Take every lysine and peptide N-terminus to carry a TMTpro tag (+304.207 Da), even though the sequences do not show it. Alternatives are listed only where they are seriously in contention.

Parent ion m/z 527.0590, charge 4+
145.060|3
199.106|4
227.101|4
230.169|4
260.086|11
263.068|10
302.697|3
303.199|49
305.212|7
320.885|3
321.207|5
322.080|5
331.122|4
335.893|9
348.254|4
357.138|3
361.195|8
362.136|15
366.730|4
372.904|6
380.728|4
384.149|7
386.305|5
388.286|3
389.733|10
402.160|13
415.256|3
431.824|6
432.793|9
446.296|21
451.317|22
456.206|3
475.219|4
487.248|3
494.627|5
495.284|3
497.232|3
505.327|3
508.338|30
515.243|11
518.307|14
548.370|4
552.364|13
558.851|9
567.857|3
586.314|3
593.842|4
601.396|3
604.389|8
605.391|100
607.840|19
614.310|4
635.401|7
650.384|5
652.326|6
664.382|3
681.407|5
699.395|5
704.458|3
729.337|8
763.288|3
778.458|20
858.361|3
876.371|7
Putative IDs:
1. KAT[Phospho]PQIPETK, 98%
Modifications: phosphorylation on T3; Precursor mass error: -2.2 ppm; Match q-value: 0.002; Precursor neutral mass: 2104.207 Da; Order not shown by the fragments: K1-T3, P4-Q5
Matched peaks:
145.060|3 [none]
199.106|4 [none]
227.101|4 [none]
230.169|4 [none]
260.086|11 [none]
263.068|10 [none]
302.697|3 [none]
303.199|49 [none]
305.212|7 [cleaved tag]
320.885|3 [none]
321.207|5 [none]
322.080|5 [none]
331.122|4 [none]
335.893|9 [none]
348.254|4 [none]
357.138|3 [none]
361.195|8 [none]
362.136|15 [none]
366.730|4 [none]
372.904|6 [none]
380.728|4 [y4-H2O²⁺]
384.149|7 [none]
386.305|5 [none]
388.286|3 [none]
389.733|10 [y4²⁺]
402.160|13 [none]
415.256|3 [none]
431.824|6 [none]
432.793|9 [none]
446.296|21 [b3-H3PO4²⁺]
451.317|22 [y1]
456.206|3 [none]
475.219|4 [none]
487.248|3 [none]
494.627|5 [none]
495.284|3 [b3²⁺]
497.232|3 [none]
505.327|3 [none]
508.338|30 [none]
515.243|11 [none]
518.307|14 [none]
548.370|4 [none]
552.364|13 [y2]
558.851|9 [b5-H3PO4²⁺]
567.857|3 [none]
586.314|3 [none]
593.842|4 [none]
601.396|3 [none]
604.389|8 [none]
605.391|100 [none]
607.840|19 [b5²⁺]
614.310|4 [none]
635.401|7 [none]
650.384|5 [none]
652.326|6 [none]
664.382|3 [b6²⁺]
681.407|5 [y3]
699.395|5 [none]
704.458|3 [none]
729.337|8 [none]
763.288|3 [none]
778.458|20 [y4]
858.361|3 [none]
876.371|7 [none]

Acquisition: Experimental condition: fraction: 5. Enzyme: trypsin. Fragmentation was done with HCD.